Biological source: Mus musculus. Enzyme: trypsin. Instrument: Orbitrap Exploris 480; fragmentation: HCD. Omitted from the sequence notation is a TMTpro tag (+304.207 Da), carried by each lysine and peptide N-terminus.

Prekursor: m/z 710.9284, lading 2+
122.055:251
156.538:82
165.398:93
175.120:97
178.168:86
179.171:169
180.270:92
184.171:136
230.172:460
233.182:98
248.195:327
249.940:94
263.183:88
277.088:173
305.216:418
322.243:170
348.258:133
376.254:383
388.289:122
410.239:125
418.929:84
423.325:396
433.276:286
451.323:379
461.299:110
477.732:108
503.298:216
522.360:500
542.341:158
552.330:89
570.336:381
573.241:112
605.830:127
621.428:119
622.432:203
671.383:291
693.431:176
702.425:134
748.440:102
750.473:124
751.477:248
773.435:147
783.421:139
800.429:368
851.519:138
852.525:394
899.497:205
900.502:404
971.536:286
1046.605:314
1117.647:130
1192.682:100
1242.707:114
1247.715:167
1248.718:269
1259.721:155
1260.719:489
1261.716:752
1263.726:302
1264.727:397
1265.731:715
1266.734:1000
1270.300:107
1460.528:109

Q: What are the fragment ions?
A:
* 305.216 = intact tag
* 348.258 = a_1
* 376.254 = b_1
* 433.276 = b_2
* 451.323 = y_1
* 522.360 = y_2
* 542.341 = a_3
* 552.330 = b_3-H2O
* 570.336 = b_3
* 621.428 = y_3
* 671.383 = b_4
* 750.473 = y_4
* 800.429 = b_5
* 851.519 = y_5
* 899.497 = b_6

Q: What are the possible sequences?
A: AGHTEVAK [almost certain, 99%]

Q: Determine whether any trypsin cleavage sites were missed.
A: No, none.